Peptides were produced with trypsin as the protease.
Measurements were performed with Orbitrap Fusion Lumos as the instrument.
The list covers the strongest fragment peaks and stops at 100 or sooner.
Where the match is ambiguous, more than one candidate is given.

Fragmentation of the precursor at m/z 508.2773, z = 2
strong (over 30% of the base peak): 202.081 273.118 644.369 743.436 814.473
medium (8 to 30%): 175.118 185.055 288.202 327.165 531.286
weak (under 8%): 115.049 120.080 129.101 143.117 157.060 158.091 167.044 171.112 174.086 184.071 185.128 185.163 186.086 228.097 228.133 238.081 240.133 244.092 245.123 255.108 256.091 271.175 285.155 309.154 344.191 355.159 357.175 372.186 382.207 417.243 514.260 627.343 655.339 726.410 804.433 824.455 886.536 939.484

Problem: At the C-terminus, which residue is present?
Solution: It is arginine (R).

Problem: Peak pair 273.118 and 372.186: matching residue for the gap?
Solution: A gap of 99.068 fits valine (V), residue mass 99.068.

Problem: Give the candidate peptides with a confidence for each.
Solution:
  SNAVINEIR [99%]

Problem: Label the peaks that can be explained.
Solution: 143.117 (AV-CO internal), 158.091 (y1-NH3), 171.112 (AV internal), 174.086 (a2), 175.118 (y1), 184.071 (b2-H2O), 185.055 (b2-NH3), 186.086 (NA internal), 202.081 (b2), 228.133 (IN internal), 244.092 (NE internal), 245.123 (a3), 255.108 (b3-H2O), 256.091 (b3-NH3), 271.175 (y2-NH3), 273.118 (b3), 285.155 (NAV internal), 288.202 (y2), 344.191 (a4), 355.159 (b4-NH3), 357.175 (INE internal), 372.186 (b4), 417.243 (y3), 514.260 (y4-NH3), 531.286 (y4), 627.343 (y5-NH3), 644.369 (y5), 726.410 (y6-NH3), 743.436 (y6), 814.473 (y7)

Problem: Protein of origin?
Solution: UspA domain protein (Fjoh_3232, A5FEX1), residues 222 to 230.

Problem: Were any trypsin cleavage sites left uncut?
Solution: No.

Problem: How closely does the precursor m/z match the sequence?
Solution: Using the theoretical m/z of 508.2802, one obtains an error of -5.7 ppm.